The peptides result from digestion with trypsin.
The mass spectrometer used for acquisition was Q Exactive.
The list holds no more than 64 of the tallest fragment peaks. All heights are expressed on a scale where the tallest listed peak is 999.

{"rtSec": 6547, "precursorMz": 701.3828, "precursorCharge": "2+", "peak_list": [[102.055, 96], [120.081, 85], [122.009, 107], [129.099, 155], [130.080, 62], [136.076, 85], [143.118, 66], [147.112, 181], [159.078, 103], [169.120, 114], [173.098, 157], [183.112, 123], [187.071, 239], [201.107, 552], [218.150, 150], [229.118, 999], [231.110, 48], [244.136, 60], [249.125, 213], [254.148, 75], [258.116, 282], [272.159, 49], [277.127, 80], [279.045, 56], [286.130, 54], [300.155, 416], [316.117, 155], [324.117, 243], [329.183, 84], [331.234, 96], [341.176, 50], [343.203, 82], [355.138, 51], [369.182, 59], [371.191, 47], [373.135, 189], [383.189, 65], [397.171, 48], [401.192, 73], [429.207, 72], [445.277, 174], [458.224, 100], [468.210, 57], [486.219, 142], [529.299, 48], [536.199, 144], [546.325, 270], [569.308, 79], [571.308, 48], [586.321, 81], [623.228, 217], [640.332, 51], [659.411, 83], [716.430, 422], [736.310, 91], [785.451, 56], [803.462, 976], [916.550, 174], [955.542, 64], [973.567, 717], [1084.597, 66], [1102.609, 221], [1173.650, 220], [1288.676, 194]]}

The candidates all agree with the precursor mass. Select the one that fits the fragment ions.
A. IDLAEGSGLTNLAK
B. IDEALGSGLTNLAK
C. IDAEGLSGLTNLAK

C, that is, IDAEGLSGLTNLAK. Matches (b and y ions) = 11 for A, 12 for B and 16 for C.

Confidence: very strong, 99%
Peak identities:
imm. E 102.055
y_1+ 147.112
internal-DA-CO 159.078
internal-DA 187.071
y_2+ 218.150
b_2+ 229.118
a_3+ 272.159
b_3+ 300.155
internal-DAE 316.117
internal-LTN 329.183
y_3+ 331.234
internal-AEGL 371.191
internal-DAEG 373.135
y_4+ 445.277
a_5+ 458.224
b_5-H2O+ 468.210
b_5+ 486.219
y_5-NH3+ 529.299
y_5+ 546.325
y_6+ 659.411
y_7+ 716.430
y_8-H2O+ 785.451
y_8+ 803.462
y_9+ 916.550
y_10+ 973.567
y_11-H2O+ 1084.597
y_11+ 1102.609
y_12+ 1173.650
y_13+ 1288.676